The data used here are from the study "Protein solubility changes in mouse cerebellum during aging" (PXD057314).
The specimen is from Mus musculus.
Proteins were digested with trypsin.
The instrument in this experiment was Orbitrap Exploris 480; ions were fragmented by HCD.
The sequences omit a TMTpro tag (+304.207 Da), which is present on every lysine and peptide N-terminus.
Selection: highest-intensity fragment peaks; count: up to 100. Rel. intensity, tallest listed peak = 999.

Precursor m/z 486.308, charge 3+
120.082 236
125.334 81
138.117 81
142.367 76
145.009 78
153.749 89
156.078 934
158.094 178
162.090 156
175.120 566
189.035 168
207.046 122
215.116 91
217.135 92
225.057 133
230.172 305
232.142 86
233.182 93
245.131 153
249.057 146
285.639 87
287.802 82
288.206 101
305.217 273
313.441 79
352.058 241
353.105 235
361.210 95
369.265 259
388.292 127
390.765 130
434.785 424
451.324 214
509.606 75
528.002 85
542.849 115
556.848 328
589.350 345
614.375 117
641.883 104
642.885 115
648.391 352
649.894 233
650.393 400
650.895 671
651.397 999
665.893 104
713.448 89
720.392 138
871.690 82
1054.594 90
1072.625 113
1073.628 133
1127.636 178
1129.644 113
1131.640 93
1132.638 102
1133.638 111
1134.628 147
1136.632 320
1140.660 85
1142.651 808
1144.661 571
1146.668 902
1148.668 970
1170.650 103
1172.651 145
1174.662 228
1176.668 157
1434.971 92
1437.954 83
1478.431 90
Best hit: KMPFIGR
Reliability: very strong, 99%
Molecular formula: C55[13C]14H115N13[15N]4O14S | Monoisotopic mass: 1455.8881 Da | Bond coverage: 5 of 6 | Protein's organism: Mus musculus | Residues the ladder does not order: P3-F4
Peak identities:
ion	m/z
immonium F	120.082
y1-NH3	158.094
y1	175.120
y2-NH3	215.116
y2	232.142
cleaved tag	305.217
b1^2+	369.265
b2^2+	434.785
b4^2+	556.848
y5	589.350
y6	720.392